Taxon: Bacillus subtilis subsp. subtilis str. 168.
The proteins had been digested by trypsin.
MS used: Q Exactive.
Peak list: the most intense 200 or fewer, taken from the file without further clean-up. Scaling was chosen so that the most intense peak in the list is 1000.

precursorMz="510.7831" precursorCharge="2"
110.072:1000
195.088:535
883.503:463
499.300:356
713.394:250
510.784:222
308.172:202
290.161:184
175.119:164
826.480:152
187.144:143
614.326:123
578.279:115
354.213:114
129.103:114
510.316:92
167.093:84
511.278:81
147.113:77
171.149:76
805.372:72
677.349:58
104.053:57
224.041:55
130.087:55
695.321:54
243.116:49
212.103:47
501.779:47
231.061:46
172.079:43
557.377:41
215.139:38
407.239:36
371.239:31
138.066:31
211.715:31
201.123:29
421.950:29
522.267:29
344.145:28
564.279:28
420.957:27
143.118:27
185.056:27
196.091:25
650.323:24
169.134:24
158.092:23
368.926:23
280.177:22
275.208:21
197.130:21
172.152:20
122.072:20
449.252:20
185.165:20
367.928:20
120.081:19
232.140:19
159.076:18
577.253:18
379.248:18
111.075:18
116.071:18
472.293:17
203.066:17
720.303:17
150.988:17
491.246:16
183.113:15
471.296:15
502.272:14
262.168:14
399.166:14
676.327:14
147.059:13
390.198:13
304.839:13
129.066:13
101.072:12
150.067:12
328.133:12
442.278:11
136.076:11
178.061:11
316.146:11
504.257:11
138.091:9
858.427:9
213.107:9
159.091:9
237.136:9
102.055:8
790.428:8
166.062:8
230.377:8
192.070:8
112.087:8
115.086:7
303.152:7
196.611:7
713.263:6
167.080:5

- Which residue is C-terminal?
  Arginine, R.

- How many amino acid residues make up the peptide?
  10 amino acid residues.

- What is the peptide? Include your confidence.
  HGIVDGAPVR [very high]

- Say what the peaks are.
  immonium H at 110.072, b2 at 195.088, y9 at 883.503, y5 at 499.300, y7 at 713.394, precursor(2+) at 510.784, b3 at 308.172, b3-18 at 290.161, y1 at 175.119, y8 at 826.480, y6 at 614.326, y3-17 at 354.213, a2 at 167.093, precursor-18(2+) at 501.779, b4 at 407.239, y3 at 371.239, b5 at 522.267, b2 13C at 196.091, b7 at 650.323, PV-28 internal at 169.134, y1-17 at 158.092, a3 at 280.177, PV internal at 197.130, a4 at 379.248, immonium H 13C at 111.075, precursor-17(2+) at 502.272, GA internal at 129.066, GA-28 internal at 101.072, y4 at 442.278, b5-18 at 504.257, immonium R-17 at 112.087

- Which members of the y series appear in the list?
  y1, y3, y4, y5, y6, y7, y8 and y9.

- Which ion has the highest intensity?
  m/z 110.072 is immonium H: the immonium ion of histidine.

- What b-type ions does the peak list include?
  b2, b3, b4, b5 and b7.

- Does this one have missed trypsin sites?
  Count: 0.